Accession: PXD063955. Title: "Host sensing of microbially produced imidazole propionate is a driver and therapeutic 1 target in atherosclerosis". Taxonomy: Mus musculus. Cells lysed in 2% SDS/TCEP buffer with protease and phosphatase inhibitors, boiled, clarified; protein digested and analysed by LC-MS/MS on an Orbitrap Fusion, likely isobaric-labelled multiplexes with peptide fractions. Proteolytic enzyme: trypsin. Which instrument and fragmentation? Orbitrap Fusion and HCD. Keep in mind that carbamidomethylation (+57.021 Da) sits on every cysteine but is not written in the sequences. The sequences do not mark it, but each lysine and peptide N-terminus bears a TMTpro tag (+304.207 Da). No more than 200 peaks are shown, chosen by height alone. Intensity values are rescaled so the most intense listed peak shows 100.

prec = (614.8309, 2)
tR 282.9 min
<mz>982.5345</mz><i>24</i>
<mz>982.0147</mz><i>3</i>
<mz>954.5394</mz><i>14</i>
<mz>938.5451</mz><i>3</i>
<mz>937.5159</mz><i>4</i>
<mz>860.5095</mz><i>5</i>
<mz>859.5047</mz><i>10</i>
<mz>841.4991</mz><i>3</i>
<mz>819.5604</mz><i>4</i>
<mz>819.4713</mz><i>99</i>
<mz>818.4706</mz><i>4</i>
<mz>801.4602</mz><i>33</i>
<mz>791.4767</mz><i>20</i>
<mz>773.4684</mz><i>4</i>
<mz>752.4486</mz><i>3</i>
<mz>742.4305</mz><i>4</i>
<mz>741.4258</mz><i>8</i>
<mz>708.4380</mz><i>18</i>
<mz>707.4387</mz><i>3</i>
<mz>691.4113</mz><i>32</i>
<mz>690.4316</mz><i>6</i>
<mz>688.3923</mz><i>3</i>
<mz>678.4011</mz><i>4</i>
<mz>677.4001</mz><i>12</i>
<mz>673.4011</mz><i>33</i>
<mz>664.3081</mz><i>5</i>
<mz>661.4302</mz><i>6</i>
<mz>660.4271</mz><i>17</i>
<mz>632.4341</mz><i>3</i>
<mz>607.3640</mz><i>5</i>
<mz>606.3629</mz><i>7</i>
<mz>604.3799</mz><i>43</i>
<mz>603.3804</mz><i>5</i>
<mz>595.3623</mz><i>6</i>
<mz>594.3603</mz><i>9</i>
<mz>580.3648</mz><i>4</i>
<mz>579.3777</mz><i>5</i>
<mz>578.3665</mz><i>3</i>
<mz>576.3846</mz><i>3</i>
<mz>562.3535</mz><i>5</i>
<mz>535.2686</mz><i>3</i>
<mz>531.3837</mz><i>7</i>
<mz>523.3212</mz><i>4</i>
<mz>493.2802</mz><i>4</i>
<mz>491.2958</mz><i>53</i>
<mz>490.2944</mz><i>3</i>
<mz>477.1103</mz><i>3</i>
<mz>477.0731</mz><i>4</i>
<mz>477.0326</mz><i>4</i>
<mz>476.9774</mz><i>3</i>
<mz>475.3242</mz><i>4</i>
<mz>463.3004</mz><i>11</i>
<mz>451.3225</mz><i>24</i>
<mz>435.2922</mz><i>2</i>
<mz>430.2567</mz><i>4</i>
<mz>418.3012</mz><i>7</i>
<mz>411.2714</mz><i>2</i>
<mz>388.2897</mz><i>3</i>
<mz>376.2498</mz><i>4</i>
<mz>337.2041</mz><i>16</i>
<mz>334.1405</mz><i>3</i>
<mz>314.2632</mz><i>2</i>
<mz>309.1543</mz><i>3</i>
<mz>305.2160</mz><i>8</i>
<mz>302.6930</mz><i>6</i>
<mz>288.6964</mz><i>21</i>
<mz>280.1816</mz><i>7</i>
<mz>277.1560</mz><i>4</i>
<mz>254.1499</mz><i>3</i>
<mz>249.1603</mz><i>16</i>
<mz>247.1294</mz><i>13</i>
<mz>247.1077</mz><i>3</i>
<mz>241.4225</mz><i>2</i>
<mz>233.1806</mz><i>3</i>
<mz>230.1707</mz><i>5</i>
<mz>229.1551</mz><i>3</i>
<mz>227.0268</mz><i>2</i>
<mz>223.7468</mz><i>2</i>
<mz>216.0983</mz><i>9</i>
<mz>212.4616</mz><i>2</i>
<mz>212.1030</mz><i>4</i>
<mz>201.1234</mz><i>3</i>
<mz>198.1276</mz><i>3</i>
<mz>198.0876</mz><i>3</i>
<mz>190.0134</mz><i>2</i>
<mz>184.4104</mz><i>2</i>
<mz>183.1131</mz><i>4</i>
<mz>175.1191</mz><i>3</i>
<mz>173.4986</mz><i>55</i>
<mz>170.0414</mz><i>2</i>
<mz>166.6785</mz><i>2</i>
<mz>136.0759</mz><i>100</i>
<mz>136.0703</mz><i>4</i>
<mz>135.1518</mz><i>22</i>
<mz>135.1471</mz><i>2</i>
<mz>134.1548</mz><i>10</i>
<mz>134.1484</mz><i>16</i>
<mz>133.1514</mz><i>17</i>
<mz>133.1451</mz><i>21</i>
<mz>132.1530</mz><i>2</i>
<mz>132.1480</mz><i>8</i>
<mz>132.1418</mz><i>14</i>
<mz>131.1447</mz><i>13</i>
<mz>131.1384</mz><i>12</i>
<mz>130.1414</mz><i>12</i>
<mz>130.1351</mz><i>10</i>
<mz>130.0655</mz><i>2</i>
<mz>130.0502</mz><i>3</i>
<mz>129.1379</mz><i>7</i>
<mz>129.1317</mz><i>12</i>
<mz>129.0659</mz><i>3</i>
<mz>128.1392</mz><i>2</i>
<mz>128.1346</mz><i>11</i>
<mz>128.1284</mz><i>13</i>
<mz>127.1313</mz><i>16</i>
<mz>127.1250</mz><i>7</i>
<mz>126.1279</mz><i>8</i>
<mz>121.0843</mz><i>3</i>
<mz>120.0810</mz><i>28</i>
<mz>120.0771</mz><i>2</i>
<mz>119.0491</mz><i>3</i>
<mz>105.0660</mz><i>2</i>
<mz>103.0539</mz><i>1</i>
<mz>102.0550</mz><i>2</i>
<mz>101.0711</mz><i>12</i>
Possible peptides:
  WLSQYID | 90%
PTMs: only the fixed ones; Calculated monoisotopic mass: 1227.6460 Da; Mass error: +1.0 ppm; Cleavages seen: 5 of 6; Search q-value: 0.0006; Protein: Small COPII coat GTPase SAR1A (Sar1a, P36536); Position in protein: 192-198; Taxon: Mus musculus; Measured neutral mass: 1227.647 Da
Ions assigned:
| m/z | ion |
|---|---|
| 101.0711 | Imm-Q |
| 126.1279 | tag reporter |
| 127.1250 | tag reporter |
| 127.1313 | tag reporter |
| 128.1284 | tag reporter |
| 128.1346 | tag reporter |
| 128.1392 | tag reporter |
| 129.1317 | tag reporter |
| 129.1379 | tag reporter |
| 130.1351 | tag reporter |
| 130.1414 | tag reporter |
| 131.1384 | tag reporter |
| 131.1447 | tag reporter |
| 132.1418 | tag reporter |
| 132.1480 | tag reporter |
| 132.1530 | tag reporter |
| 133.1451 | tag reporter |
| 133.1514 | tag reporter |
| 134.1484 | tag reporter |
| 134.1548 | tag reporter |
| 135.1471 | tag reporter |
| 135.1518 | tag reporter |
| 136.0759 | Imm-Y |
| 183.1131 | int(LS-H2O) |
| 198.0876 | int(SQ-H2O) |
| 201.1234 | int(LS) |
| 216.0983 | int(SQ) |
| 247.1294 | y2 |
| 249.1603 | int(YI-CO) |
| 277.1560 | int(YI) |
| 305.2160 | tag ion |
| 463.3004 | a1 |
| 491.2958 | b1 |
| 576.3846 | a2 |
| 604.3799 | b2 |
| 673.4011 | b3-H2O |
| 691.4113 | b3 |
| 791.4767 | a4 |
| 801.4602 | b4-H2O |
| 819.4713 | b4 |
| 954.5394 | a5 |
| 982.5345 | b5 |